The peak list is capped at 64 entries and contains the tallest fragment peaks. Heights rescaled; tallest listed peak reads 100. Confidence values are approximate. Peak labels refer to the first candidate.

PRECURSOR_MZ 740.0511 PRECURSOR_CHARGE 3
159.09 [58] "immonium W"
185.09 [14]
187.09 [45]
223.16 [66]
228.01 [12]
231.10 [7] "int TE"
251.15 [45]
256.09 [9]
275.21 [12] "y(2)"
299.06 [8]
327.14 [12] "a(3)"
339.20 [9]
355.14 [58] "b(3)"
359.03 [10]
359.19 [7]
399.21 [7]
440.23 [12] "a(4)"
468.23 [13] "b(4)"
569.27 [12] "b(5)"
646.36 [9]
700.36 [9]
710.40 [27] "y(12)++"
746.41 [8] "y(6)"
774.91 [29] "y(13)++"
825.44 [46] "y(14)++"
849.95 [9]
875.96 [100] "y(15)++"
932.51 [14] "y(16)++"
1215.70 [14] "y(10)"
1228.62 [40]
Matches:
1. [Gln->pyro-Glu]-QGWLTTEGFLDKIDENLKK | fairly confident, 90%
Modifications: cyclisation to pyroglutamate on the N-terminus; Chemical formula: C101H156N24O32; Monoisotopic mass: 2217.1317 Da; Precursor error: -0.1 ppm; Protein: Isocitrate dehydrogenase [NADP] (CCNA_02607, A0A0H3C9I5); Order not fixed by the main ion series: Q1-W3, G8-F9, L10-I13, D14-L17

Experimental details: Species of origin: Caulobacter vibrioides. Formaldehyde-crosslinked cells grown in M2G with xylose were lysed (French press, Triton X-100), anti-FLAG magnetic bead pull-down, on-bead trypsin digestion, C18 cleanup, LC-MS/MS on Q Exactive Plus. Sample details: strain: NA1000 derivative; material: cells; extract: anti-FLAG co-immunoprecipitation after formaldehyde crosslinking. Peptides were produced with trypsin as the protease. Instrument and fragmentation method: Q Exactive Plus, HCD.